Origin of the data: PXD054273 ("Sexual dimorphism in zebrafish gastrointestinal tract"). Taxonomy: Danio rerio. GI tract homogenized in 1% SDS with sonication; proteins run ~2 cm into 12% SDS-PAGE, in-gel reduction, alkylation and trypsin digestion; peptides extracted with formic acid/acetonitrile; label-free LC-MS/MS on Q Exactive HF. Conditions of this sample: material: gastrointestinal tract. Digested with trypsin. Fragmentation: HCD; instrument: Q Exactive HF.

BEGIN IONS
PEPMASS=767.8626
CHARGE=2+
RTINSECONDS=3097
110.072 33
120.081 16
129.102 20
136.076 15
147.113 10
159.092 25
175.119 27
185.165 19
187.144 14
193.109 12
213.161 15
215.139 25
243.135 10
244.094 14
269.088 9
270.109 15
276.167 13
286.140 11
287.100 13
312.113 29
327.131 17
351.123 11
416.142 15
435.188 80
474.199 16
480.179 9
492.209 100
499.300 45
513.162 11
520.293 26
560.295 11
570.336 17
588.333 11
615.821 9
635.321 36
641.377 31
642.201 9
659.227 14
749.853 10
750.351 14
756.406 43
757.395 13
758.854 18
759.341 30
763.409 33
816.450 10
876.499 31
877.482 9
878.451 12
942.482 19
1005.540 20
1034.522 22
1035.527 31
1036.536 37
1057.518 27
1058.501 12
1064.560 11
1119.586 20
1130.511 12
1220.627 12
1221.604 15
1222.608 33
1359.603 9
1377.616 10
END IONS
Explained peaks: 175.12 (y_1+); 276.17 (y_2+); 520.29 (y_4+); 635.32 (y_5+); 763.41 (y_6+); 876.50 (y_7+); 1005.54 (y_8+); 1119.59 (y_9+); 560.30 (y_9++); 287.10 (b_3+); 416.14 (b_4+); 659.23 (b_6+); 269.09 (b_3-H2O+); 513.16 (b_5-NH3+); 642.20 (b_6-NH3+); 758.85 (precursor-H2O++); 759.34 (precursor-NH3++)
Best hit: [Formyl]-SGNENELKDMITR (55%); S[Formyl]GNENELKDMITR (25%)